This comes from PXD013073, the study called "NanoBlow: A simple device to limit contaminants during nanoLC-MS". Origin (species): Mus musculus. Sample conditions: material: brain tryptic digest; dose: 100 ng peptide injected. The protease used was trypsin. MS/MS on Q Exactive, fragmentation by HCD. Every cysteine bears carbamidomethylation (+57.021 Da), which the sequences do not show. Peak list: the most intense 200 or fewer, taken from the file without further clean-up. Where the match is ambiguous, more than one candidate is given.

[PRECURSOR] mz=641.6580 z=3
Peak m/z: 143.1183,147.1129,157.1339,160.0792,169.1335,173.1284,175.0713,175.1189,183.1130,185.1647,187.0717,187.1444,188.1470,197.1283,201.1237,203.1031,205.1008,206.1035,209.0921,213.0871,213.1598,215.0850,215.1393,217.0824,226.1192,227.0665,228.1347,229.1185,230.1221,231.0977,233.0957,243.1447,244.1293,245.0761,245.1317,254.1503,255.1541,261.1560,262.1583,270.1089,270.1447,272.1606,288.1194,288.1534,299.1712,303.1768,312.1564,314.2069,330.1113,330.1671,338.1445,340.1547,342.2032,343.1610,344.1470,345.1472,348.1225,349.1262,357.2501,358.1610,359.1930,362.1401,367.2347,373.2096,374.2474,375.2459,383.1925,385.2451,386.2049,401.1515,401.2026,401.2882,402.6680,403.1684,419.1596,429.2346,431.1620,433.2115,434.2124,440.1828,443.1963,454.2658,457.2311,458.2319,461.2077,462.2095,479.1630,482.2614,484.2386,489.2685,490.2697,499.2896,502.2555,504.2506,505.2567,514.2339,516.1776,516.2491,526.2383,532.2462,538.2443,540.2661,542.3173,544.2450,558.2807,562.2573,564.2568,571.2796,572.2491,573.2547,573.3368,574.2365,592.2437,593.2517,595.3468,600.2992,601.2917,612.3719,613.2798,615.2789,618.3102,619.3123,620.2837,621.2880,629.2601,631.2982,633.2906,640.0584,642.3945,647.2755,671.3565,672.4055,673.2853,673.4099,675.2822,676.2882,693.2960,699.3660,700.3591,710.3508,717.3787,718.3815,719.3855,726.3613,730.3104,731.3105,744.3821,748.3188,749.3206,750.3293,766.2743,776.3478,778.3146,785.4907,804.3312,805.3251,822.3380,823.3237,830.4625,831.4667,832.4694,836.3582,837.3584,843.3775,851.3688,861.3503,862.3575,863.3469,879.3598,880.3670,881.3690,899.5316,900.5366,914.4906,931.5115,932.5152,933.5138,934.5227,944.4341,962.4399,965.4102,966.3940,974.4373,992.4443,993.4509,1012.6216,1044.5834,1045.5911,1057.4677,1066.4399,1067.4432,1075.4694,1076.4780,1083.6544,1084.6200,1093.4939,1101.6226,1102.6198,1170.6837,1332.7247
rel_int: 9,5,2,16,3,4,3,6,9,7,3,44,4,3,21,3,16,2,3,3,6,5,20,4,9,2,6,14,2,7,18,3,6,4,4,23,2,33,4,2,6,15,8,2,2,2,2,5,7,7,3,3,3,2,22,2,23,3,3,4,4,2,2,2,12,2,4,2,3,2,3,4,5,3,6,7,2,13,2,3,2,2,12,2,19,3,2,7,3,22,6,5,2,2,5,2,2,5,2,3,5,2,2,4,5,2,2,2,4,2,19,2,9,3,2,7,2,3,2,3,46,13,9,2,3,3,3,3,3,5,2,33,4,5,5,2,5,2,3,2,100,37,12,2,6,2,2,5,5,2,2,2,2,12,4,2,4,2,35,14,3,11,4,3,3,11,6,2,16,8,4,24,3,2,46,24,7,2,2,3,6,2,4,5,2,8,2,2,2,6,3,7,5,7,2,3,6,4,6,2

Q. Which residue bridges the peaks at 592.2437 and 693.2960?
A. A residue mass of 101.0477, that of threonine (T), matches the observed gap of 101.0523.

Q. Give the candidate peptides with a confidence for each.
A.
  MTDIMTEGITIVEDINK, probability 0.99

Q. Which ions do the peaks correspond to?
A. y6 717.3787; y8 931.5115; y5 618.3102; IT-CO internal 187.1444; y6 M+1 718.3815; y7 830.4625; y2 261.1560; y8 M+1 932.5152; b3 348.1225; GIT-H2O internal 254.1503; VED internal 344.1470; y4 489.2685; DI-CO internal 201.1237; IT internal 215.1393; b4 461.2077; b2 233.0957; a2 205.1008; b8 879.3598; GIT internal 272.1606; y7 M+1 831.4667; DI internal 229.1185; a4 433.2115; y5 M+1 619.3123; IVED internal 457.2311; y6 M+2 719.3855; b8-H2O 861.3503; b5 592.2437; TEG internal 288.1194; b8 M+1 880.3670; TE internal 231.0977; b3-H2O 330.1113; IV-CO internal 185.1647; y5-H2O 600.2992; y8 M+2 933.5138; TDI internal 330.1671; IN internal 228.1347; y4 M+1 490.2697; y2-NH3 244.1293; b8-H2O M+1 862.3575; IV internal 213.1598; MTEG internal 419.1596; y10 1101.6226; b6-H2O 675.2822; b2-H2O 215.0850; y1 147.1129; b9 992.4443; TIV internal 314.2069; b6 693.2960; y2 M+1 262.1583; b7 822.3380; ED internal 245.0761; y10 M+1 1102.6198; EDI internal 358.1610; b8 M+2 881.3690; IT-CO internal M+1 188.1470; TD internal 217.0824; b9-H2O 974.4373; y6++ 359.1930; IM internal 245.1317; b7-H2O 804.3312; b4 M+1 462.2095; y2-H2O 243.1447; b5 M+1 593.2517; b10 1093.4939; TEGI internal 401.2026; y6-NH3 700.3591; TE-CO internal 203.1031; y7 M+2 832.4694; TE-H2O internal 213.0871; a8 851.3688; b3 M+1 349.1262; IT-H2O internal 197.1283; EG internal 187.0717; IVE internal 342.2032; GITI internal 385.2451; MTE internal 362.1401; y6-H2O 699.3660; DIN internal 343.1610; VED internal M+1 345.1472; TDI-H2O internal 312.1564; b9 M+1 993.4509; b4-H2O 443.1963; y8 M+3 934.5227; a4 M+1 434.2124; b6-H2O M+1 676.2882; ED-H2O internal 227.0665; a2 M+1 206.1035; a5 564.2568; IVED internal M+1 458.2319; y8-NH3 914.4906; GIT-H2O internal M+1 255.1541; TEG-H2O internal 270.1089; DI internal M+1 230.1221; b5-H2O 574.2365

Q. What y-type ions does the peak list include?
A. y1, y2, y4, y5, y6, y7, y8 and y10.